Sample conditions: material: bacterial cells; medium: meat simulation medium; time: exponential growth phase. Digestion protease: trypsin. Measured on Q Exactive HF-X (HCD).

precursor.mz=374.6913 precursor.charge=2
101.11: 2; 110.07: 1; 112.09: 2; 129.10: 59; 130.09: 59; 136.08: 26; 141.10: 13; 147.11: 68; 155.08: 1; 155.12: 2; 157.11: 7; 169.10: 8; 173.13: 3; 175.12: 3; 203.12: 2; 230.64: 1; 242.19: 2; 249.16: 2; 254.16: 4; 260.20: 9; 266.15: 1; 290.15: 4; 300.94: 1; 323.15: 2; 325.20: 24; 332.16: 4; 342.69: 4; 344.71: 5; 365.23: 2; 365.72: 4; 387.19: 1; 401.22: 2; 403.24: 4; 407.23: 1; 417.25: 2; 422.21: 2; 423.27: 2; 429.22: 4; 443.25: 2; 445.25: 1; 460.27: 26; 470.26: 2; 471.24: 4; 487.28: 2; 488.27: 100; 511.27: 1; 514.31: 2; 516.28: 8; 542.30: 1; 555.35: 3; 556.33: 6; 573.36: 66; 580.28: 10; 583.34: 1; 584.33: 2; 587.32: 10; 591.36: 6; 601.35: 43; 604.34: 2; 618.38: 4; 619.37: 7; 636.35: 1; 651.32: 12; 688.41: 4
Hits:
- PAGTGM(+15.99)AK (0.98)
Molecular formula: C30H53N9O11S; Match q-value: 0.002; Neutral mass: 747.368 Da; Peptide ends: one end was not made by the enzyme
Interpreted peaks: 147.11 [y1 +K]; 422.21 [y4 +GM(+15.99)A]; 580.28 [y6 +GT]; 651.32 [y7 +A]; 169.10 [b2 +PA]; 129.10 [y1-H2O]; 130.09 [y1-NH3]; 516.28 [y6-CH4SO]; 587.32 [y7-CH4SO]; 141.10 [a2]; 342.69 [p-CH4SO++]; 101.11 [imm K]